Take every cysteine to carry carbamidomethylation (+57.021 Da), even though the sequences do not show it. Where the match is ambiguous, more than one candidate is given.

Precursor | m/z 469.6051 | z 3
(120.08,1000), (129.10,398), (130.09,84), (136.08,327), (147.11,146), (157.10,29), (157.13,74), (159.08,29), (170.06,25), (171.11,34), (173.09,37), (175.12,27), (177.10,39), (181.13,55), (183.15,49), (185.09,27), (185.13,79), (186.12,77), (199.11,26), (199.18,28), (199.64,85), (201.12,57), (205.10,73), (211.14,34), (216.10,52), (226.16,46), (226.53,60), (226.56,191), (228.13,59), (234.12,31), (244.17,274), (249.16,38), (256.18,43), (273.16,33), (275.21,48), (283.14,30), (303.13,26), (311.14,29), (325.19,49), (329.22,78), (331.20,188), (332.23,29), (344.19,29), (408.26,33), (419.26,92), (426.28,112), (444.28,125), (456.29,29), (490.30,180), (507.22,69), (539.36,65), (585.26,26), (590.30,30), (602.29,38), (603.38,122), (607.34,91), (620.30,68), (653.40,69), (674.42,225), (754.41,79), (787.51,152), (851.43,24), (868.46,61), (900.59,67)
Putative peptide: FGSSQILAIASGKK (99%)
Molecular formula: C63H107N17O19 | Calculated monoisotopic mass: 1405.7929 Da | Explained intensity: 55% | Bond coverage: 10 of 13 | Source protein: CRISPR-associated protein, Cmr3 family (Ferpe_1535, H9UDL0) | Taxon: Fervidobacterium pennivorans | Neutral mass: 1405.793 Da | Residues whose order the peaks leave open: F1-G2, S3-Q5
Fragment ions:
m/z 120.08: imm F
m/z 129.10: y1-H2O+
m/z 130.09: y1-NH3+
m/z 147.11: y1+
m/z 157.13: int. LA-CO
m/z 159.08: int. AS
m/z 177.10: a2+
m/z 185.13: int. LA
m/z 186.12: int. GK
m/z 205.10: b2+
m/z 216.10: int. SQ
m/z 273.16: int. SGK
m/z 275.21: y2+
m/z 303.13: int. SSQ
m/z 332.23: y3+
m/z 344.19: int. ASGK
m/z 419.26: y4+
m/z 490.30: y5+
m/z 507.22: b5+
m/z 602.29: b6-H2O+
m/z 603.38: y6+
m/z 620.30: b6+
m/z 674.42: y7+
m/z 787.51: y8+
m/z 900.59: y9+

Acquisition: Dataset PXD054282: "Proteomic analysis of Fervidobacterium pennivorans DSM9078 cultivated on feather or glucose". Sample organism: Fervidobacterium pennivorans DSM 9078. Digest: trypsin. The instrument in this experiment was Orbitrap Exploris 480.